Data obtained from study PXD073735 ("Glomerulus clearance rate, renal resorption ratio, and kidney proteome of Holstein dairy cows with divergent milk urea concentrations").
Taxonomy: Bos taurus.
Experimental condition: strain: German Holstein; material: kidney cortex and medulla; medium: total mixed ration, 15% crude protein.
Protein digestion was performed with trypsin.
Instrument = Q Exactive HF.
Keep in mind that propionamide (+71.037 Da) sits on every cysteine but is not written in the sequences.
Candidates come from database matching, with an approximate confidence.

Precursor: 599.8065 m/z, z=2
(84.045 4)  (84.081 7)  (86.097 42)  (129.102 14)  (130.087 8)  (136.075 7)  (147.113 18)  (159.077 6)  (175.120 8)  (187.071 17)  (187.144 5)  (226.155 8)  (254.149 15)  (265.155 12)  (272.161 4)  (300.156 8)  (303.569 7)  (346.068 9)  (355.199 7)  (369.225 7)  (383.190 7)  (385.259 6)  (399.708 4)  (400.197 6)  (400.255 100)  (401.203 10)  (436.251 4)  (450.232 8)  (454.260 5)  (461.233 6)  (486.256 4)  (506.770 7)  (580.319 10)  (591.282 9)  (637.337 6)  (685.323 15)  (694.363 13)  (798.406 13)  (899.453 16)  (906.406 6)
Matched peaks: 84.045 Imm-Q-17 | 84.081 Imm-K-17 | 86.097 Imm-L/I | 129.102 y1-18 | 130.087 y1-17 | 147.113 y1 | 159.077 a2 | 187.071 b2 | 272.161 a3 | 300.156 b3 | 383.190 b4-18 | 399.708 y7(2+) | 401.203 b4 | 450.232 y8(2+) | 461.233 y4 | 506.770 y9(2+) | 591.282 precursor-17(2+) | 685.323 y6 | 798.406 y7 | 899.453 y8
Call: DALTLSHDAQK (confidence 99%)
Calculated mass: 1197.5990 Da
Mass error: -0.4 ppm
Bonds covered: 6 of 10
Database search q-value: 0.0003
Organism: Bos taurus
Order not shown by the fragments: D1-A2, S6-H7, D8-Q10